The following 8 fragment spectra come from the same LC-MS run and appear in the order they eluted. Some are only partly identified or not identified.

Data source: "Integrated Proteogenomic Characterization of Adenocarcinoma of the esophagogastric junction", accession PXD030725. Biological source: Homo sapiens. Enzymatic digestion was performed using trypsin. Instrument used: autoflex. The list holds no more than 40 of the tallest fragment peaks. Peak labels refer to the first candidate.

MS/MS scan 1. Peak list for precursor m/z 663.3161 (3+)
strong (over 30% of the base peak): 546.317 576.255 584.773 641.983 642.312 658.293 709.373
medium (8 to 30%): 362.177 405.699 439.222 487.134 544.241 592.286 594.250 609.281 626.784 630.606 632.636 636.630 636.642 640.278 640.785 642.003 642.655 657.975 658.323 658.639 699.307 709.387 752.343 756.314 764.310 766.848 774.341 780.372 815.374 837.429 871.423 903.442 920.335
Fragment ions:
y5	546.317
b9++	576.255
b10++	640.278
b10++ M+1	640.785
precursor-CH4SO+++	641.983
y6	709.387
b12-H2O++	756.314
y14++	871.423
Best match: M(+15.99)VIHHLEDC(+57.02)QYSQALK
Chance of being right: 0.50

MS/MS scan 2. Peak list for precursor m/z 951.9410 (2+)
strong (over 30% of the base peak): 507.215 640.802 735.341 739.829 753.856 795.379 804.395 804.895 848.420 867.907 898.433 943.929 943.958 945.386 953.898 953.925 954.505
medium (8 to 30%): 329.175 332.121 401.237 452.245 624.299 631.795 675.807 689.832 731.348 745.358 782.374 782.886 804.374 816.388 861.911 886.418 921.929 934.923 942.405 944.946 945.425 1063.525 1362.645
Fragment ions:
y4-H2O	507.215
y5	624.299
b11-NH3++	631.795
b12++	689.832
b6	735.341
b13-NH3++	745.358
b13++	753.856
b14-H2O++	795.379
b14++	804.395
b14++ M+1	804.895
b7	848.420
b9	1063.525
Best match: IASHYYITNDTVQTYN
Chance of being right: 0.90

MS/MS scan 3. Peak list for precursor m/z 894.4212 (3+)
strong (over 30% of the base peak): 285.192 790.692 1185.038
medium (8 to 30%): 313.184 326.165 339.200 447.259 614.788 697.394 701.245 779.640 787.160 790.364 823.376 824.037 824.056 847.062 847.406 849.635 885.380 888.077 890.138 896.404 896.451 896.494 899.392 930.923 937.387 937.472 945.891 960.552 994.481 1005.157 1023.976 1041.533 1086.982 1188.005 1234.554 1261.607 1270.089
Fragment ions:
a4	285.192
b4	313.184
internal AAVP	339.200
y22+++	847.062
b9-NH3	896.451
y8	937.387
b18++	994.481
y18++	1086.982
y20++	1185.038
y21++	1234.554
y22++	1270.089
Best match: AAAVPVEFQEHHLSEVQN(+0.98)MASEEK
Chance of being right: 0.55
Next best: AAAVPVEFQEHHLSEVQ(+0.98)NMASEEK 0.30
Too few site-determining ions to place the modification firmly.

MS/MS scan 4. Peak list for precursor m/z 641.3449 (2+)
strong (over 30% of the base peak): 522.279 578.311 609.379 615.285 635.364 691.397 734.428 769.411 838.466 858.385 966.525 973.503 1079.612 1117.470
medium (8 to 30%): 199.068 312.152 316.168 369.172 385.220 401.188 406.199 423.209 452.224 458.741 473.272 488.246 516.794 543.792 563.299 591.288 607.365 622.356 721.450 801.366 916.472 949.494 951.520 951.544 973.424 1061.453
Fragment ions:
b3	316.168
y5-H2O	473.272
a5	563.299
y6	578.311
b5	591.288
y7	691.397
y8	838.466
y9-NH3	949.494
y9	966.525
y10	1079.612
Best match: AMLQFISSGLSK
Chance of being right: 0.90

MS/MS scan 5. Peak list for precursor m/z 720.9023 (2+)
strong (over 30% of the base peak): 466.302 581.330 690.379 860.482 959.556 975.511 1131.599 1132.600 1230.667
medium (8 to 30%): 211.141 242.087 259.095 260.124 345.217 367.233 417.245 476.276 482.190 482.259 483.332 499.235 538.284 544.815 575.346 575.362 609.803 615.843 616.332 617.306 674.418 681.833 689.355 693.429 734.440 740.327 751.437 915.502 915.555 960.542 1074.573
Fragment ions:
b2	211.141
y3	417.245
y6	860.482
y7	975.511
y8	1074.573
y9	1131.599
y9 M+1	1132.600
Best match: LPPGVDRMRLER via the M+2 peak
Chance of being right: 0.99

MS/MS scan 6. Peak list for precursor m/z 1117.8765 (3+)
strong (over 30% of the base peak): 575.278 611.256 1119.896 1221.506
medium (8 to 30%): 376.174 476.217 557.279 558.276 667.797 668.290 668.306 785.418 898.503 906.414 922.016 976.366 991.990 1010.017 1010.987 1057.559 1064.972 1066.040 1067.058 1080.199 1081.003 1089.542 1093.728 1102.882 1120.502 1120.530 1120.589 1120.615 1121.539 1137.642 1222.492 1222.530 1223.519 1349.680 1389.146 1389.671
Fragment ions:
b4	476.217
b5-H2O	557.279
b5	575.278
y12++	611.256
y13++	667.797
b7	785.418
b8	898.503
y21++	1120.502
y12	1221.506
y26++	1389.146
Best match: TIC(+57.02)TVPLIDVIN(+0.98)GNTYEIIPQGGGDEDGYAR
Chance of being right: 0.40
Next best: TIC(+57.02)TVPLIDVINGN(+0.98)TYEIIPQGGGDEDGYAR 0.10
Too few site-determining ions to place the modification firmly.

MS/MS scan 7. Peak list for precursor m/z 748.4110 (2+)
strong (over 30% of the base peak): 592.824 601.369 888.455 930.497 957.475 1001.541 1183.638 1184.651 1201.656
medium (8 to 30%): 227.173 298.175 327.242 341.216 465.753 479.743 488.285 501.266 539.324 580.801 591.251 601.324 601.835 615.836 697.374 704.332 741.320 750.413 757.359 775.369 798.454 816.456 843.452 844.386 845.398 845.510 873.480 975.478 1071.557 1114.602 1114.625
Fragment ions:
b2	227.173
internal ILGG	341.216
b6	601.369
b8-H2O	798.454
b8	816.456
b9	873.480
b10	930.497
b11	1001.541
b12	1114.625
b13-H2O	1183.638
b13-H2O M+1	1184.651
b13	1201.656
Best match: IILGGFSQGGALSLY
Chance of being right: 0.99

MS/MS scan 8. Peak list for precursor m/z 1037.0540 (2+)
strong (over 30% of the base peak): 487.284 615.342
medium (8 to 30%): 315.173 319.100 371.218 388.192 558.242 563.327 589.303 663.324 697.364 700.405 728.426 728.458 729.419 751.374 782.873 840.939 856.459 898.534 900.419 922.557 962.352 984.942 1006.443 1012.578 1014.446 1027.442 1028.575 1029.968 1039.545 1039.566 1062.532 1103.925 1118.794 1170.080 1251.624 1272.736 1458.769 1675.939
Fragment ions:
y5	487.284
y10++	563.327
y6	615.342
y7	728.426
y8	898.534
y9	1012.578
y11	1272.736
b12	1458.769
Best match: DGIILC(+57.02)EFINK(+42.01)LQPGSVK
Chance of being right: 0.40